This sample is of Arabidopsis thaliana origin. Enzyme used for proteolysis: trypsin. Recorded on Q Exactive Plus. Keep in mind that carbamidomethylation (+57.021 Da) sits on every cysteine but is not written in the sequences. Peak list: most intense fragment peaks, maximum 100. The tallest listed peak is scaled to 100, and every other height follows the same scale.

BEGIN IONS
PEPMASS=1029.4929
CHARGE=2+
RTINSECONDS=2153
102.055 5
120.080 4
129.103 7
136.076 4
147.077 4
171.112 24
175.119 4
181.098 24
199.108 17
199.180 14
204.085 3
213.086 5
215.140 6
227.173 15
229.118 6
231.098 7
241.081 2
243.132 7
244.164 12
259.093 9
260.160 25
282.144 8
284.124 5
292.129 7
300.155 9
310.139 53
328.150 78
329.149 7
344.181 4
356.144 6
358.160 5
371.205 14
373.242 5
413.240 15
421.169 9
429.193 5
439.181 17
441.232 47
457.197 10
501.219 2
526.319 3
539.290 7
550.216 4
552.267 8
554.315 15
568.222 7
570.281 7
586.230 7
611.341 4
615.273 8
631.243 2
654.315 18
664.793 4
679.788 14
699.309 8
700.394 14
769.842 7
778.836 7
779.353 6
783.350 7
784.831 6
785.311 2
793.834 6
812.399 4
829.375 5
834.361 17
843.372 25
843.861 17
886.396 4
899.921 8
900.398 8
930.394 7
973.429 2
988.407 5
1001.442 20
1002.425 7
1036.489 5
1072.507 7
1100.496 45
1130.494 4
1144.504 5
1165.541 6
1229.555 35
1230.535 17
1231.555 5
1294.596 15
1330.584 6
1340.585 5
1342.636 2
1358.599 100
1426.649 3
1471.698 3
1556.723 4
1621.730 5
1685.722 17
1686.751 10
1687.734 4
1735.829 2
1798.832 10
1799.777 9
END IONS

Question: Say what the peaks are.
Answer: 147.08 -> y(2)+, 260.16 -> y(3)+, 373.24 -> y(4)+, 700.39 -> y(7)+, 371.21 -> b(3)+, 539.29 -> b(5)+, 654.32 -> b(6)+, 783.35 -> b(7)+, 930.39 -> b(8)+, 1001.44 -> b(9)+, 501.22 -> b(9)++, 1100.50 -> b(10)+, 1229.56 -> b(11)+, 615.27 -> b(11)++, 1358.60 -> b(12)+, 679.79 -> b(12)++, 778.84 -> b(14)++, 1685.72 -> b(15)+, 843.37 -> b(15)++, 1798.83 -> b(16)+, 899.92 -> b(16)++, 1165.54 -> b(11)-CH4SO+, 1340.59 -> b(12)-H2O+, 769.84 -> b(14)-H2O++, 1621.73 -> b(15)-CH4SO+, 834.36 -> b(15)-H2O++, 1072.51 -> a(10)+, 1330.58 -> a(12)+, 282.14 -> int AVE-H2O, 284.12 -> int PAD, 300.16 -> int AVE, 310.14 -> int EPT-H2O, 328.15 -> int EPT, 344.18 -> int TEI, 356.14 -> int EEP, 358.16 -> int VEE, 413.24 -> int EIIG, 429.19 -> int AVEE, 441.23 -> int PTEI, 554.32 -> int PTEII, 611.34 -> int PTEIIG, 102.06 -> immonium E

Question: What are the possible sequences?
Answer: VDRPADEM[Oxidation]AVEEPTEIIGA
Conf.: secure

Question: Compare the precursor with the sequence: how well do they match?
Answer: Compared with the calculated m/z (1029.4884), the error amounts to +4.3 ppm.

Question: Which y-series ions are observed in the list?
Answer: y2, y3, y4 and y7.